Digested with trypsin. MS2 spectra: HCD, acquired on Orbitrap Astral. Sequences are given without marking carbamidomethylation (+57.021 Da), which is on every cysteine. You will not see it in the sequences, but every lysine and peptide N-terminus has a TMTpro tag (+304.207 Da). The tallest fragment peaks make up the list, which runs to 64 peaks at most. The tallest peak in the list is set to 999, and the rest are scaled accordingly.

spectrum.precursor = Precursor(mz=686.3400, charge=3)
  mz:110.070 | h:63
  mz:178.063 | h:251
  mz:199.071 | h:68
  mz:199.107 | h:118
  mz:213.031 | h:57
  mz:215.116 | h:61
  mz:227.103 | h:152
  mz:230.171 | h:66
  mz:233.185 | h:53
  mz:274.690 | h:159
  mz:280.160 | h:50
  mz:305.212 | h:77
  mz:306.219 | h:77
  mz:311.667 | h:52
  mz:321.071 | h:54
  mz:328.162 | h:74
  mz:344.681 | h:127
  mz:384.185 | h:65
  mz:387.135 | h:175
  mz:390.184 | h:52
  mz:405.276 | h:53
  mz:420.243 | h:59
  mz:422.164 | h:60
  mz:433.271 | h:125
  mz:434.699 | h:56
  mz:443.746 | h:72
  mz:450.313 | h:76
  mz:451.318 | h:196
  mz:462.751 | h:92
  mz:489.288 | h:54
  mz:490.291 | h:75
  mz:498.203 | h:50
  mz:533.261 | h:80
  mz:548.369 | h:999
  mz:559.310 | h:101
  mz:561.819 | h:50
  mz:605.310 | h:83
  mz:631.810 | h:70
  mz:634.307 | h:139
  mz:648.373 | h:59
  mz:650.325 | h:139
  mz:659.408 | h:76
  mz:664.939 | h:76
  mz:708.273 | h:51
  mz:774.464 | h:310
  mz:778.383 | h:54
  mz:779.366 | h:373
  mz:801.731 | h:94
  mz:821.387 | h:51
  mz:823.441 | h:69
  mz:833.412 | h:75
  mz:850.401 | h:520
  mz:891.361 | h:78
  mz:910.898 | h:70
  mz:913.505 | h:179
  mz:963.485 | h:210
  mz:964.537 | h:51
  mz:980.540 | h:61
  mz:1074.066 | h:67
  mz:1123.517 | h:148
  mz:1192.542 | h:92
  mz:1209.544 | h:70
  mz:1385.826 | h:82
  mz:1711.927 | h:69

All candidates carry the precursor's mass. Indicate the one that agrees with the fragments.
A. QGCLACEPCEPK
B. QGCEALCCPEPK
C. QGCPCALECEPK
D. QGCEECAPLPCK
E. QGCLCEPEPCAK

QGCEALCCPEPK, candidate B. How many b and y ions match? 7 for A, 11 for B, 6 for C, 5 for D and 4 for E.

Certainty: 0.99
Annotation:
PE-28 internal	199.107
PE internal	227.103
y_2^2+	274.690
intact tag	305.212
a_1	405.276
b_1	433.271
y_1	451.318
b_2	490.291
y_2	548.369
b_3	650.325
y_3-18	659.408
y_4	774.464
b_4	779.366
b_5	850.401
b_6	963.485
b_7	1123.517